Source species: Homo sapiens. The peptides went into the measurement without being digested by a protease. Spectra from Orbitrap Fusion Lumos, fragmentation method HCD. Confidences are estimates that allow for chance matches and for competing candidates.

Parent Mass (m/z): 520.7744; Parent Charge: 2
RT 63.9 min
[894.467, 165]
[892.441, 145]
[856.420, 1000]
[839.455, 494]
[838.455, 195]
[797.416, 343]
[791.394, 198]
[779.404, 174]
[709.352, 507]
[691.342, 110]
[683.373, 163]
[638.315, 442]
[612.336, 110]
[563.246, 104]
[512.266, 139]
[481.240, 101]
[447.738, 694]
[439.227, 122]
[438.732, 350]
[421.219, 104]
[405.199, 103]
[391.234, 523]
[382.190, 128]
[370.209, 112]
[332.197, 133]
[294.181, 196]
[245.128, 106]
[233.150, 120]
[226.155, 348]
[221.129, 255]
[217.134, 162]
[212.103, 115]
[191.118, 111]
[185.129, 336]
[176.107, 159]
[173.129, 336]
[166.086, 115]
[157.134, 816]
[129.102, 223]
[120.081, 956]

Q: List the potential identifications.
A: ALFASQEKF
How sure: 99%

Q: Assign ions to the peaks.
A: immonium F = 120.081; a2 = 157.134; y1 = 166.086; b2 = 185.129; y2 = 294.181; b3 = 332.197; p-NH3^2+ = 512.266; y5 = 638.315; y6-H2O = 691.342; y6 = 709.352; y7 = 856.420
Probably mixed in: FPNAIEHTL/2 at m/z 521.27, with y2 = 233.150; b2 = 245.128; y3 = 370.209; y5 = 612.336; y6 = 683.373; y7 = 797.416; y8 = 894.467